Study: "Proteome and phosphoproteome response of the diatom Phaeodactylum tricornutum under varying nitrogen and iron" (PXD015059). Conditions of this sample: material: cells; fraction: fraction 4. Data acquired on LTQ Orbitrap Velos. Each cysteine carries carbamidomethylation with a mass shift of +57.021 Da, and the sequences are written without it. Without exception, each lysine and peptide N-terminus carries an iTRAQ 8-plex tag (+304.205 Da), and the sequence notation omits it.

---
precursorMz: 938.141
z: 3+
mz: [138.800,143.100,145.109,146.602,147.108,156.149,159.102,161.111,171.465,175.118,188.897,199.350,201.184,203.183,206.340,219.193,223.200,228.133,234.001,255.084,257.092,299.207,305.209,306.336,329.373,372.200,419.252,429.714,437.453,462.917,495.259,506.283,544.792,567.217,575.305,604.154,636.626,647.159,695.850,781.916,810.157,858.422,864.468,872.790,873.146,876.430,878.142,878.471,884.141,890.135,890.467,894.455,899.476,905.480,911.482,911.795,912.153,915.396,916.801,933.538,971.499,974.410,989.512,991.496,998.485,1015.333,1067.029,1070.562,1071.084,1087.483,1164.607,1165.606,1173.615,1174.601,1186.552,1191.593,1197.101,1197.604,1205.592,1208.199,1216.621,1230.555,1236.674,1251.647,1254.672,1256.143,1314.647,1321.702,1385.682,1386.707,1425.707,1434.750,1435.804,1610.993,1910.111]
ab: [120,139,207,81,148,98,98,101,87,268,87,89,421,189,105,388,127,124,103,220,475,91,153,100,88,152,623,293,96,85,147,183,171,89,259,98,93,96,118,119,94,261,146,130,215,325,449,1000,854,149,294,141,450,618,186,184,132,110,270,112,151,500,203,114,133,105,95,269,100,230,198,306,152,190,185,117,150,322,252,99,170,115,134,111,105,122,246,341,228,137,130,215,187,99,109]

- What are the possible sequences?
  {"NSS[+79.9663]SVDLVQLAETSKENM[+15.9949]R": "highly likely", "NSSS[+79.9663]VDLVQLAETSKENM[+15.9949]R": "less likely"}
The site of the modification is ambiguous.

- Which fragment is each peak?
  - 175.118: y_1
- 1385.682: y_9
- 1070.562: y_16++
- 1197.604: y_18++
- 419.252: b_1
- 506.283: b_2
- 974.410: b_6
- 1087.483: b_7
- 1186.552: b_8
- 1314.647: b_9
- 372.200: y_3-CH4SO
- 933.538: y_5-CH4SO
- 1321.702: y_9-CH4SO
- 911.482: y_13-NH3++
- 575.305: b_3-H3PO4
- 876.430: b_6-H3PO4
- 989.512: b_7-H3PO4
- 1216.621: b_9-H3PO4
- 905.480: precursor-H3PO4+++
- 916.801: precursor-CH4SO+++
- 305.209: intact tag
- 1386.707: y_9 isotope

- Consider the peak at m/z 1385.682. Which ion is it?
  The ion at m/z 1385.682 is y_9, corresponding to the last 9 residues (AETSKENMR), charge 1+.